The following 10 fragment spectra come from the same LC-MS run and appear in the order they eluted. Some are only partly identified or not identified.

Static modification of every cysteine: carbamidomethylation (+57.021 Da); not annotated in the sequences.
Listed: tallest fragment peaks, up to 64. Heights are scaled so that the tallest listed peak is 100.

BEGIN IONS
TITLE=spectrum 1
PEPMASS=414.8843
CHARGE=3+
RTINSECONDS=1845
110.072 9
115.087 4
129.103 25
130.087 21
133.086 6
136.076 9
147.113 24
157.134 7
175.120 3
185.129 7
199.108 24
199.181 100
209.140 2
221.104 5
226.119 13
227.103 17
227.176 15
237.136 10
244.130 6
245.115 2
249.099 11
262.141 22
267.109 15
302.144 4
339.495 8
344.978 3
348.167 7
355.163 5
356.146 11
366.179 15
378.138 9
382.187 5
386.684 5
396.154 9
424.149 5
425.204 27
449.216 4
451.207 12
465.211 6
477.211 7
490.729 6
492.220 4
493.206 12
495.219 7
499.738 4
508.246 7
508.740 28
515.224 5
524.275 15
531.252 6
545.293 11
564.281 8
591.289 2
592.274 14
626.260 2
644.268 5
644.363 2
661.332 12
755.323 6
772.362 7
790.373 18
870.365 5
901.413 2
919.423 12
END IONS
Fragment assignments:
imm. H: 110.072
y1-18: 129.103
y1-17: 130.087
imm. Y: 136.076
y1: 147.113
int. PQ[+0.9840]-28: 199.108
a2: 199.181
int. HV-28: 209.140
int. PQ[+0.9840]: 227.103
b2: 227.176
int. HV: 237.136
y2-18: 244.130
y2-17: 245.115
int. EH-18: 249.099
y2: 262.141
int. EH: 267.109
y8^3+: 339.495
int. EHV-18: 348.167
int. PQ[+0.9840]E: 356.146
int. EHV: 366.179
y6-18^2+: 386.684
int. Q[+0.9840]EH: 396.154
y3: 425.204
y7-18^2+: 451.207
int. PQ[+0.9840]EH: 493.206
int. Q[+0.9840]EHV: 495.219
y8-18^2+: 499.738
y8^2+: 508.740
int. HVYD: 515.224
y4: 524.275
int. PQ[+0.9840]EHV: 592.274
y5: 661.332
y6-18: 772.362
y6: 790.373
y7-18: 901.413
y7: 919.423
Candidate peptides:
1. LLPQ[+0.9840]EHVYDK	0.99
Theoretical neutral mass: 1241.6292 Da
Share of listed intensity explained: 77%
Organism: Homo sapiens
Order not shown by the fragments: none

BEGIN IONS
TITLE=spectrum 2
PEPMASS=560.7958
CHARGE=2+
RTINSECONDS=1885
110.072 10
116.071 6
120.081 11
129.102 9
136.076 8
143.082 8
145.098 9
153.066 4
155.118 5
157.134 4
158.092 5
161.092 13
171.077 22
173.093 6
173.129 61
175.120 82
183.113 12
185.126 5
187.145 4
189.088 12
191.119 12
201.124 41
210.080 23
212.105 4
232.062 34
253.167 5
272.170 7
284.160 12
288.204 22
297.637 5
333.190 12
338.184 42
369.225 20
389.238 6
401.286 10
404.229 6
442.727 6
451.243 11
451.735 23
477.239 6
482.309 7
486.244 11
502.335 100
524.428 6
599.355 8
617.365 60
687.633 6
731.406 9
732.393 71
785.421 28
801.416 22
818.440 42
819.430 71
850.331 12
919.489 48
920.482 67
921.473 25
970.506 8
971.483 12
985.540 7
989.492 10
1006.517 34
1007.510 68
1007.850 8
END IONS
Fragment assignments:
y1-17: 158.092
int. ST-28: 161.092
int. ST-18: 171.077
a2: 173.129
y1: 175.120
b2-18: 183.113
int. ST: 189.088
b2: 201.124
b3-18: 284.160
y2: 288.204
y3: 401.286
y8-18^2+: 451.735
y4: 502.335
y5-18: 599.355
y5: 617.365
y6: 732.393
y7-18: 801.416
y7: 819.430
y8: 920.482
y9-18: 989.492
y9: 1007.510
Candidate peptides:
1. ISTSN[+0.9840]DTIIR	0.99
Theoretical neutral mass: 1119.5772 Da
Share of listed intensity explained: 59%
Organism: Homo sapiens
Order not shown by the fragments: none

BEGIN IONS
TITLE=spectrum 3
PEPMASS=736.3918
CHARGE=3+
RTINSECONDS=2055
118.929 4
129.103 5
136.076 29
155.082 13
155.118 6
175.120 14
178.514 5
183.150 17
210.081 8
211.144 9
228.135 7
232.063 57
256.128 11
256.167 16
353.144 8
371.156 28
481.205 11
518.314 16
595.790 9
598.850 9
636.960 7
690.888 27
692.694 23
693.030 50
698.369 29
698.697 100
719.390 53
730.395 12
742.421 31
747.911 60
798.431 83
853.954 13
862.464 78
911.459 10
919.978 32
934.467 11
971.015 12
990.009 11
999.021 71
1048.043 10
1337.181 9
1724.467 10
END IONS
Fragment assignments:
int. PG: 155.082
y1: 175.120
a2: 183.150
b2: 211.144
int. PGT: 256.128
int. PGTN[+0.9840]: 371.156
y11^2+: 598.850
y13^2+: 690.888
y21^3+: 698.697
y14^2+: 719.390
p-18^3+: 730.395
y7: 742.421
y15^2+: 747.911
y16^2+: 798.431
y17-17^2+: 853.954
y17^2+: 862.464
y18-17^2+: 911.459
y18^2+: 919.978
y20-18^2+: 990.009
y20^2+: 999.021
Candidate peptides:
1. LPGTN[+0.9840]QTGGPSQAVRPITQAGR	0.90
Theoretical neutral mass: 2206.1454 Da
Share of listed intensity explained: 67%
Organism: Homo sapiens
Order not shown by the fragments: G3-T4, P10-S11, Q12-R15, P16-G21

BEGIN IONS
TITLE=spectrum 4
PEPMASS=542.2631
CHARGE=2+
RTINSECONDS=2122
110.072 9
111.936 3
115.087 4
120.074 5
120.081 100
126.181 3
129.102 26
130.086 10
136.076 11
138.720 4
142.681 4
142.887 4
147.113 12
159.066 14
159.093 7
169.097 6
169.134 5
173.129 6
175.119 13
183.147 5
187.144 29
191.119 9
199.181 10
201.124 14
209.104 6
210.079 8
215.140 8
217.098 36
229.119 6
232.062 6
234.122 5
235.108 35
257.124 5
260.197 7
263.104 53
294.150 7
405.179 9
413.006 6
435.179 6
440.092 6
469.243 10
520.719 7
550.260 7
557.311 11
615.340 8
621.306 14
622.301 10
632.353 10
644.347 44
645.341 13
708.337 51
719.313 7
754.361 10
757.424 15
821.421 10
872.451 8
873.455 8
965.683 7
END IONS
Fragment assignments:
imm. F: 120.081
y1-18: 129.102
y1-17: 130.086
y1: 147.113
a2: 235.108
b2: 263.104
y2: 294.150
y3-17: 405.179
y4: 550.260
y5: 621.306
y6: 708.337
y7-64: 757.424
y7: 821.421
y8-64: 872.451
y8-64 isotope: 873.455
Candidate peptides:
1. FDLSAQQM[+15.9949]K	0.99
Theoretical neutral mass: 1082.5066 Da
Share of listed intensity explained: 47%
Organism: Homo sapiens
Order not shown by the fragments: F1-D2

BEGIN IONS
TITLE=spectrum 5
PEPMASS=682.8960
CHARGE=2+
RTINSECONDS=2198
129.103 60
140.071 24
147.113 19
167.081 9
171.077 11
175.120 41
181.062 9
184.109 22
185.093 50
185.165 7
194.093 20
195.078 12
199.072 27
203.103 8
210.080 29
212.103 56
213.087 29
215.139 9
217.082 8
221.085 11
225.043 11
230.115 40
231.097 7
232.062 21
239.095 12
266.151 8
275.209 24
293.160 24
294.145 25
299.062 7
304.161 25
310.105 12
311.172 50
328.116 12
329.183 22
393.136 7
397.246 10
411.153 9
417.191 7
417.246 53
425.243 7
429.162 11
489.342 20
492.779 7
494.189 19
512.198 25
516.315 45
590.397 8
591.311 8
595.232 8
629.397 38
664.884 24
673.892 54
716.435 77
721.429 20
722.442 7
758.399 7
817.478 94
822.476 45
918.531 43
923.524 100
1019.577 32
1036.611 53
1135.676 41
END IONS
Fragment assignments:
y1-18: 129.103
y1: 147.113
b2-18: 212.103
b2-17: 213.087
b2: 230.115
y2: 275.209
b3-18: 311.172
b3: 329.183
b4-17: 425.243
y4: 489.342
p-18^2+: 673.892
y6: 721.429
y7: 822.476
y8: 923.524
y9-17: 1019.577
y9: 1036.611
y10: 1135.676
Candidate peptides:
1. QTVITTMTTLKK	0.99
Theoretical neutral mass: 1363.7745 Da
Share of listed intensity explained: 41%
Organism: Homo sapiens
Order not shown by the fragments: Q1-T2, M7-T8, T9-L10

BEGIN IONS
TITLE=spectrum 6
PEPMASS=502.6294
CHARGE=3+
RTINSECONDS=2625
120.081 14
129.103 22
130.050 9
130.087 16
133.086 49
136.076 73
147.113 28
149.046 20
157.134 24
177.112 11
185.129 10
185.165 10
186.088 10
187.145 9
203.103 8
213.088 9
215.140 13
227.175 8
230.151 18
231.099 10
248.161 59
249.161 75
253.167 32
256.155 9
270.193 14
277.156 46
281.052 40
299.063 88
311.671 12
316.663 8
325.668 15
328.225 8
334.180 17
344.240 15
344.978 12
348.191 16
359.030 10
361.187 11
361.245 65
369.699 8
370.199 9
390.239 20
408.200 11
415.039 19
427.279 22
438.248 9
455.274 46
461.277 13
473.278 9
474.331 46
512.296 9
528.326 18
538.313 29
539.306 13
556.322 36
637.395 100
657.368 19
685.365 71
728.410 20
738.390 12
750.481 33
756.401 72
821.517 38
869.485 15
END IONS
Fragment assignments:
y1-18: 129.103
y1-17: 130.087
imm. Y: 136.076
y1: 147.113
int. AL-28: 157.134
int. AL: 185.129
int. GQ: 186.088
int. LT-28: 187.145
int. TE-28: 203.103
int. TE-18: 213.088
int. LT: 215.140
int. IL: 227.175
y2-18: 230.151
int. TE: 231.099
y2: 248.161
int. LY-28: 249.161
b2-17: 253.167
b2: 270.193
int. LY: 277.156
int. ILT: 328.225
b6-18^2+: 334.180
int. ALY: 348.191
y3: 361.245
b7-18^2+: 369.699
int. LYI: 390.239
a4: 427.279
b4-17: 438.248
b4: 455.274
int. ALYI: 461.277
y4: 474.331
a5: 528.326
b5-18: 538.313
b5: 556.322
y5: 637.395
a6: 657.368
b6: 685.365
a7: 728.410
b7-18: 738.390
y6: 750.481
b7: 756.401
y7: 821.517
b8: 869.485
Candidate peptides:
1. LRGQTEALYILTK	0.99
Theoretical neutral mass: 1504.8613 Da
Share of listed intensity explained: 75%
Organism: Homo sapiens
Order not shown by the fragments: L1-R2, G3-Q4

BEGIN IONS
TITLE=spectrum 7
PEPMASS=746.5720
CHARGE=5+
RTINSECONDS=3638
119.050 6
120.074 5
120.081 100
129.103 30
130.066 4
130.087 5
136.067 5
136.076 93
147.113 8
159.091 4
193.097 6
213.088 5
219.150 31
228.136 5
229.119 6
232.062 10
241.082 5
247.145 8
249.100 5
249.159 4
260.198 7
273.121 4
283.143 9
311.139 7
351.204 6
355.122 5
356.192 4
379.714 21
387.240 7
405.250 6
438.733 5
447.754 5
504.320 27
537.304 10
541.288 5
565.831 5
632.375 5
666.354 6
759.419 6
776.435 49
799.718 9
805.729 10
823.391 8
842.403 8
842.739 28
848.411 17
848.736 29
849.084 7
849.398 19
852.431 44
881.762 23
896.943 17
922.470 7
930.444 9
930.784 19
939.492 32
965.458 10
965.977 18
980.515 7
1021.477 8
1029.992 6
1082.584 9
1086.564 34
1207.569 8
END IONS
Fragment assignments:
imm. F: 120.081
y1-18: 129.103
y1-17: 130.087
imm. Y: 136.076
y1: 147.113
imm. W: 159.091
int. FV-28: 219.150
int. VQ: 228.136
int. VE: 229.119
int. FV: 247.145
y2: 260.198
int. QSG: 273.121
int. YF-28: 283.143
int. YF: 311.139
b6-18^2+: 351.204
int. NLQ: 356.192
b7-18^2+: 379.714
b3-18: 387.240
b3: 405.250
b4: 504.320
y4: 537.304
y8^2+: 541.288
b5: 632.375
y5: 666.354
b7: 776.435
y19^3+: 848.411
y6: 852.431
y13^2+: 896.943
b8-17: 922.470
y21^3+: 930.444
y21^3+ isotope: 930.784
b8: 939.492
y14^2+: 965.458
y7: 980.515
b9: 1086.564
y18^2+: 1207.569
Candidate peptides:
1. KYIVQSGYFVEENLQHWSYFQTKWENYLK picked at isotope +1	0.65
2. KYIVQSGYFVEENLQ[+0.9840]HWSYFQTKWENYLK	0.15
3. KYIVQSGYFVEEN[+0.9840]LQHWSYFQTKWENYLK	0.05
4. none of these	0.15
Organism: Homo sapiens

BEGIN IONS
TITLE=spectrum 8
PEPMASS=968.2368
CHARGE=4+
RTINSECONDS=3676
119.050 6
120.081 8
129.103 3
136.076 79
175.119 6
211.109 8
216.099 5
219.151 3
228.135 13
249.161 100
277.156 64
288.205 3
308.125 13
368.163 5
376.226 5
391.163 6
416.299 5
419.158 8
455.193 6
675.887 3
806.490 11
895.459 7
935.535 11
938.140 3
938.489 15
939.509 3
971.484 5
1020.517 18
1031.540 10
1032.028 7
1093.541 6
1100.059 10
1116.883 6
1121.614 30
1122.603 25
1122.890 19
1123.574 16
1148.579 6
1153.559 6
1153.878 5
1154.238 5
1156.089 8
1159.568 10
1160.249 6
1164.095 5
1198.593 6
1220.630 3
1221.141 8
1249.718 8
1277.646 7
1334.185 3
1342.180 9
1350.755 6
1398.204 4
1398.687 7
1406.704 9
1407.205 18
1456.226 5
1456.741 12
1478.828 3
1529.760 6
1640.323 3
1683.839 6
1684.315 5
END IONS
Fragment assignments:
imm. F: 120.081
imm. Y: 136.076
y1: 175.119
int. QS: 216.099
int. VQ: 228.135
a2: 249.161
b2: 277.156
y2: 288.205
int. SGY: 308.125
int. GYF: 368.163
b3: 376.226
y3: 416.299
int. SGYF: 455.193
y10^2+: 675.887
y6: 806.490
y7: 935.535
y21^3+: 938.140
y14^2+: 938.489
y15^2+: 1031.540
y25^3+: 1093.541
y16^2+: 1100.059
y8: 1121.614
y17^2+: 1164.095
y18^2+: 1220.630
y18^2+ isotope: 1221.141
y9: 1249.718
y19^2+: 1277.646
y20^2+: 1342.180
y10: 1350.755
y21-17^2+: 1398.204
y21^2+: 1406.704
y21^2+ isotope: 1407.205
y22^2+: 1456.226
y11: 1478.828
y23^2+: 1529.760
Candidate peptides:
1. YIVQSGYFVEENLQHWSYFQTKWENYLKLR picked at isotope +1	0.90
Theoretical neutral mass: 3867.9049 Da
Share of listed intensity explained: 69%
Organism: Homo sapiens
Order not shown by the fragments: Y1-I2, Q4-S5, G6-Y7, S17-F19, N25-L27

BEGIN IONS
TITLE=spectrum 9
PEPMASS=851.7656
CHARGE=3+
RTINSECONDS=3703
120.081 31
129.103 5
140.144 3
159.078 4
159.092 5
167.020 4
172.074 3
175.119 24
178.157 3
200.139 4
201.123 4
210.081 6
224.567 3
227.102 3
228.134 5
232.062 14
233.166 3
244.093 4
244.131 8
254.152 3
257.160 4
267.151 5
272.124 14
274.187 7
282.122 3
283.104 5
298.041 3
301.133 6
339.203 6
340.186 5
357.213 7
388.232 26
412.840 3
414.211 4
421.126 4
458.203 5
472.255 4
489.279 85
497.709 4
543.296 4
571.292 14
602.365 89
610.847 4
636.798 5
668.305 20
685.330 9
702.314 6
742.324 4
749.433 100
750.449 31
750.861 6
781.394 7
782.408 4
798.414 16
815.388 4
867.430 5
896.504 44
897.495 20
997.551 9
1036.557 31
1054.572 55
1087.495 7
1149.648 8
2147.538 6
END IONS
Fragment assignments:
imm. F: 120.081
int. GT: 159.078
imm. W: 159.092
int. GN: 172.074
y1: 175.119
int. NL-28: 200.139
a2: 201.123
int. NL: 228.134
int. DQ: 244.093
y2-17: 257.160
int. N[+0.9840]GV: 272.124
y2: 274.187
int. WN: 301.133
y3: 388.232
int. N[+0.9840]GVW: 458.203
y4-17: 472.255
y4: 489.279
a5: 543.296
b5: 571.292
y5: 602.365
b6-17: 668.305
b6: 685.330
y6: 749.433
b7-17: 781.394
y14-18^2+: 782.408
b7: 798.414
b8-18: 867.430
y7: 896.504
y8: 997.551
y9-18: 1036.557
y9: 1054.572
y10-18: 1149.648
Candidate peptides:
1. IN[+0.9840]GVWNLSSDQGNLGTFFITNVR	0.95
Theoretical neutral mass: 2552.2660 Da
Share of listed intensity explained: 76%
Organism: Homo sapiens
Order not shown by the fragments: I1-W5, S8-L14

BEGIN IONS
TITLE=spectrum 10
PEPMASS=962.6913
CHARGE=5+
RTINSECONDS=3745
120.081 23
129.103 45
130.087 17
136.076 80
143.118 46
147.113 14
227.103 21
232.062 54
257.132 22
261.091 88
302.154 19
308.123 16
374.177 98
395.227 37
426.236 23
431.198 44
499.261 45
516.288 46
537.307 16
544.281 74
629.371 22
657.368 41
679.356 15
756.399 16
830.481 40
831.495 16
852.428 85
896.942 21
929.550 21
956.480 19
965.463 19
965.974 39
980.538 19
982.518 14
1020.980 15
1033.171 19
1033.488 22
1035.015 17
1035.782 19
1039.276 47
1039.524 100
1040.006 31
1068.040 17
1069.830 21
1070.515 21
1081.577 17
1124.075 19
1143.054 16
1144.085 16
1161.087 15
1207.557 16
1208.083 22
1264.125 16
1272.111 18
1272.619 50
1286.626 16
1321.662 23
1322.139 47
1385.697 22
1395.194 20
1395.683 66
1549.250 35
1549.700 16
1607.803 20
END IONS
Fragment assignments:
imm. F: 120.081
y1-18: 129.103
y1-17: 130.087
imm. Y: 136.076
a2: 143.118
y1: 147.113
b3: 302.154
int. SGY: 308.123
int. LME: 374.177
int. PEAK: 426.236
b4: 431.198
a5: 516.288
y4: 537.307
b5: 544.281
a6: 629.371
b6: 657.368
b20^3+: 756.399
y6: 852.428
y13^2+: 896.942
y14-18^2+: 956.480
y14^2+: 965.463
y7: 980.538
y15-17^2+: 1020.980
y8: 1081.577
y17^2+: 1143.054
y19^2+: 1272.111
y19^2+ isotope: 1272.619
y20^2+: 1321.662
y21^2+: 1395.194
Candidate peptides:
1. GLMELLPEAKKYIVQSGYFVEENLQHWSYFQTKWENYLK	0.90
Theoretical neutral mass: 4808.3989 Da
Share of listed intensity explained: 48%
Organism: Homo sapiens
Order not shown by the fragments: G1-M3, P7-Y18, N23-Q25, W27-Q31, W34-E35, N36-L38

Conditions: The sample under study is from Homo sapiens. Proteolysis was carried out with trypsin. How were the ions fragmented? By HCD.